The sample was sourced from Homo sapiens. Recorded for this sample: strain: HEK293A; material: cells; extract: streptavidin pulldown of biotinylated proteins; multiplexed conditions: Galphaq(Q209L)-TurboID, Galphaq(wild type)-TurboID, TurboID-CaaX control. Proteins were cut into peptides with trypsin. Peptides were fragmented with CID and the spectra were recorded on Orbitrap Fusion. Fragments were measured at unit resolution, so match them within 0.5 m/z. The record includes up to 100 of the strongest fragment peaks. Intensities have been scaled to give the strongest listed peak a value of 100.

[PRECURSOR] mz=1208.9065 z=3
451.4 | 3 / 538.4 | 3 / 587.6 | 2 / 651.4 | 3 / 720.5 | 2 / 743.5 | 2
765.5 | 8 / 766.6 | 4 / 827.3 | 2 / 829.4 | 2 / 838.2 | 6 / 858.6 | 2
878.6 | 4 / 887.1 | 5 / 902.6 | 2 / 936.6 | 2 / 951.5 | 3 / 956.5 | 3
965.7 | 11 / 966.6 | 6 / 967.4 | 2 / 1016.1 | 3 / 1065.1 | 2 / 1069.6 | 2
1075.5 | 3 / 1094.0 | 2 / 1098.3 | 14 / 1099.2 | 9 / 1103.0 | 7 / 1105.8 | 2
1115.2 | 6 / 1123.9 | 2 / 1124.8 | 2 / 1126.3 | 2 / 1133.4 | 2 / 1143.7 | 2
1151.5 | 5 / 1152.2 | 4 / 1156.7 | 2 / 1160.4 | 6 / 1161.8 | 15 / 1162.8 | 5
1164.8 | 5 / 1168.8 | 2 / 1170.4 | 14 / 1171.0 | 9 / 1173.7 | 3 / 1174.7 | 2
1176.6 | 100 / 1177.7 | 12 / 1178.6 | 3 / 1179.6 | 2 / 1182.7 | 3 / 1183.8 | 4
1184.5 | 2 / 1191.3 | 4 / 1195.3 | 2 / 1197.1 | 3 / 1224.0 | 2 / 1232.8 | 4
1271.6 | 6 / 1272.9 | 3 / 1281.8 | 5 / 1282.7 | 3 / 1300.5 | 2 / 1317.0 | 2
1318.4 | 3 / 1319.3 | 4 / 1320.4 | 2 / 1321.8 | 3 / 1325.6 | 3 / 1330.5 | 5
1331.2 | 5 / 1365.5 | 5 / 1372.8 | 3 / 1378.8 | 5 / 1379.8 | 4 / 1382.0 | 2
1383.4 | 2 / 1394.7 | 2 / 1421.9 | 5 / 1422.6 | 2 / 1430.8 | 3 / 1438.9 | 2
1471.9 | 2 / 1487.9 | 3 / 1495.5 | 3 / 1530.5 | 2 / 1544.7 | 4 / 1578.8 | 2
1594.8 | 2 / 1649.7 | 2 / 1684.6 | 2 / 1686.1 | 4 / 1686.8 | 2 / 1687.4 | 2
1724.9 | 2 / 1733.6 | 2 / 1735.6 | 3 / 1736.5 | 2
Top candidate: [TMTpro]-NVRS[Phospho]DISDQEEDEESEGC[Carbamidomethyl]PVSINLSK[TMTpro] 85%; or [TMTpro]-NVRSDIS[Phospho]DQEEDEESEGC[Carbamidomethyl]PVSINLSK[TMTpro] 5%
These differ only in where the modification sits.
Modifications: a TMTpro tag on the N-terminus, phosphorylation on S4, carbamidomethylation on C18 and a TMTpro tag on K26 | Monoisotopic mass: 3623.6795 Da | Error: +5.0 ppm | From protein: Pericentriolar material 1 protein (PCM1, Q15154) | Location: 1762-1787 | Taxon: Homo sapiens | Neutral mass: 3623.698 Da
Labelled peaks (first sequence):
ion	m/z
parent-H3PO4+++	1176.6
y8+	1161.8
y6+	965.7
y4+	765.5
y6+ isotope	966.6
b8+	1271.6
b20-H3PO4++	1281.8
y8+ isotope	1162.8
y10+	1378.8
y10+ isotope	1379.8
y4+ isotope	766.6
y5+	878.6
b18-H3PO4++	1183.8
y2+	538.4
b5+	956.5
b24-H3PO4++	1495.5
b8-H3PO4+	1173.7
y1+	451.4
b14++	1016.1
b13++	951.5
y9+	1321.8
b23-H3PO4++	1438.9
y12+	1594.8
b7+	1156.7
b8-H3PO4+ isotope	1174.7
b4-H3PO4+	743.5
b5-H3PO4+	858.6
b6+	1069.6